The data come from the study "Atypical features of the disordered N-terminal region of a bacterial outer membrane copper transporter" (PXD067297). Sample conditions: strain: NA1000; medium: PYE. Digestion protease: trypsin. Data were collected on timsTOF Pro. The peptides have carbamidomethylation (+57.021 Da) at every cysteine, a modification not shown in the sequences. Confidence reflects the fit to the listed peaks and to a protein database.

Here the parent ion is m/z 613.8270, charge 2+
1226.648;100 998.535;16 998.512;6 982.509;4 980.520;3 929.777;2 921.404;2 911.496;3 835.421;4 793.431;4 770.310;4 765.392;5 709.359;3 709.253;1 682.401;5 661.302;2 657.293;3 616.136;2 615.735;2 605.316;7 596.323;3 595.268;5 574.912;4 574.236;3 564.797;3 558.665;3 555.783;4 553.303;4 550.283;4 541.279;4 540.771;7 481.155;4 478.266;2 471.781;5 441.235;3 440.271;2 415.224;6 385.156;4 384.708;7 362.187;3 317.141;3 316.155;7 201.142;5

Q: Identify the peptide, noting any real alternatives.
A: DLSTQELHRK (prob. 0.99)

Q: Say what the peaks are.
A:
ion	m/z
prec	1226.648
y8	998.535
prec-NH3²⁺	605.316
b9²⁺	540.771
b3	316.155
y5	682.401
y6-NH3	793.431
y8-H2O	980.520
y7	911.496
y3	440.271

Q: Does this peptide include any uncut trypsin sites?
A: No cut occurred after R9, so the count is 1.